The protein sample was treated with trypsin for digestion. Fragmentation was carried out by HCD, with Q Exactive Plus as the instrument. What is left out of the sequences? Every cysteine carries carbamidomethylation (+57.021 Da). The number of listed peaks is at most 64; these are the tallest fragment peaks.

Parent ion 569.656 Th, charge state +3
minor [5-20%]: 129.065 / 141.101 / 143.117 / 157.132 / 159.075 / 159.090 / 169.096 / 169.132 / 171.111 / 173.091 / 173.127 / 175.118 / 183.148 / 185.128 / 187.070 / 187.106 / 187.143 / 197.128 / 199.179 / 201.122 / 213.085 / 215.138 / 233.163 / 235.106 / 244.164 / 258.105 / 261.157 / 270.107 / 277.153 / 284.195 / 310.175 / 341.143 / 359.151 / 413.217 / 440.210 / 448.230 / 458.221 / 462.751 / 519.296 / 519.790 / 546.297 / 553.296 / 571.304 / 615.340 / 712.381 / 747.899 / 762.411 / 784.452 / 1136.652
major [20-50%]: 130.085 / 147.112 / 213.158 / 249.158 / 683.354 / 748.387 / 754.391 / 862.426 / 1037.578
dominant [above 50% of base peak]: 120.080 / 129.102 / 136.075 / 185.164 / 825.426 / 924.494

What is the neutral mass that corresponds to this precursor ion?
In daltons, 1705.946, from (m/z − 1.00728) × 3.

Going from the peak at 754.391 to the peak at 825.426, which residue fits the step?
A gap of 71.035 fits alanine (A), residue mass 71.037.

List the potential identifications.
VLAGETVLVAAHGNSLR (99%)

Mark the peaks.
185.164: a2, 825.426: y8, 924.494: y9, 213.158: b2, 1037.578: y10, 754.391: y7, 683.354: y6, 546.297: y5, 175.118: y1, 519.296: y10^2+, 284.195: b3, 747.899: y15^2+, 712.381: y14^2+, 413.217: y8^2+, 553.296: b6-H2O, 258.105: int. AGE, 1136.652: y11, 462.751: y9^2+, 359.151: int. AGET, 571.304: b6